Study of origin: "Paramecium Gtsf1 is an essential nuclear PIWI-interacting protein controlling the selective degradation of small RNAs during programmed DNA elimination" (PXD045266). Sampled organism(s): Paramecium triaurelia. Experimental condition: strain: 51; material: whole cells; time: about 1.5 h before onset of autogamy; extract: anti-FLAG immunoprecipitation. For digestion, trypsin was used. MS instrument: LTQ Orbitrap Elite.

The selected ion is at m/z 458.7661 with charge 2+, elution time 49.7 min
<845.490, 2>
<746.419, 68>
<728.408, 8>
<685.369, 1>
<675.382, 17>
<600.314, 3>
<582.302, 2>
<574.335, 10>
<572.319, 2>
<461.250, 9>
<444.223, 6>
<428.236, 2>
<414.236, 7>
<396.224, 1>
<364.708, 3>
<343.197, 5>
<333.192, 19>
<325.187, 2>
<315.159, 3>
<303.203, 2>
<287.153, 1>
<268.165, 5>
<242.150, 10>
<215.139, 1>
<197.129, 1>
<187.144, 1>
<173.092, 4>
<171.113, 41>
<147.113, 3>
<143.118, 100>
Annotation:
  147.113 y1
  333.192 y2
  461.250 y3
  574.335 y4
  675.382 y5
  746.419 y6
  845.490 y7
  171.113 b2
  242.150 b3
  343.197 b4
  444.223 y3-NH3
  728.408 y6-H2O
  364.708 y6-H2O++
  325.187 b4-H2O
  143.118 a2
  173.092 int(AT)
  187.144 int(TI-CO)
  197.129 int(TI-H2O)
  215.139 int(TI)
  414.236 int(ATIQ)
Ranking:
- AVATIQWK (99%)
Modifications: none; Calculated monoisotopic mass: 915.5178 Da; Precursor mass error: -0.2 ppm; Backbone bonds with an ion: 7 of 7; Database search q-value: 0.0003